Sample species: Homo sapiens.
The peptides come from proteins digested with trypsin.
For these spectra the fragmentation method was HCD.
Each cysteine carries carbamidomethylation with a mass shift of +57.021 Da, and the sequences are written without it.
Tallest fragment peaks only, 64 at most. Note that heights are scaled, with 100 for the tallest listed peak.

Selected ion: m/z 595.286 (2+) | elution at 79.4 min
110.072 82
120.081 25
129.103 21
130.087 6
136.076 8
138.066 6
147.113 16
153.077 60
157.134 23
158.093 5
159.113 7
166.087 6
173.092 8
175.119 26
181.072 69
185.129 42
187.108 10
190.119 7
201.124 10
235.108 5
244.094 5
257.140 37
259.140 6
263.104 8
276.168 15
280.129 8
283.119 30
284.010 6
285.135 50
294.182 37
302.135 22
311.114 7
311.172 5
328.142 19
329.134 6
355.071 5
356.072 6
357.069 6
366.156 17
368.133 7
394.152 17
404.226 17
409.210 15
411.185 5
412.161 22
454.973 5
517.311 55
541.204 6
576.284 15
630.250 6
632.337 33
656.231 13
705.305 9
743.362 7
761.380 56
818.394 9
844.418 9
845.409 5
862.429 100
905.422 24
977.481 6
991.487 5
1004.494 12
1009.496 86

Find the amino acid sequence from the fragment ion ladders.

The neutral mass calculated from the precursor m/z 595.286 and charge 2+ is 1188.557 Da.

y ions in order from the C-terminus, measured from water plus a proton (19.018):
y1 175.119: +156.101 = R
y2 276.168: +101.049 = T
y3 404.226: +128.058 = Q
y4 517.311: +113.085 = L/I
y5 632.337: +115.026 = D
y6 761.380: +129.043 = E
y7 862.429: +101.049 = T
y8 1009.496: +147.067 = F
Spacing between the final y ion and MH+: 180.07 = H with the terminal +43.01

b ions in order from the N-terminus, measured from a proton (1.007):
b1 181.072: +180.065 = H with the terminal +43.01
b2 328.142: +147.070 = F

Peptide matched to the spectrum: [Carbamyl]-HFTEDIQTR, computed mass 1188.552 Da. The steps do not tell L from I, so the letters chosen there are not shown by the ladders.

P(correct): 99%
Interpreted peaks: y7 at 862.429, y8 at 1009.496, imm. H at 110.072, b1 at 181.072, a1 at 153.077, y6 at 761.380, y4 at 517.311, y5 at 632.337, y1 at 175.119, imm. F at 120.081, b2 at 328.142, y3 at 404.226, y2 at 276.168, y7-H2O at 844.418, y2-NH3 at 259.140, y1-NH3 at 158.093, y8-H2O at 991.487, y7-NH3 at 845.409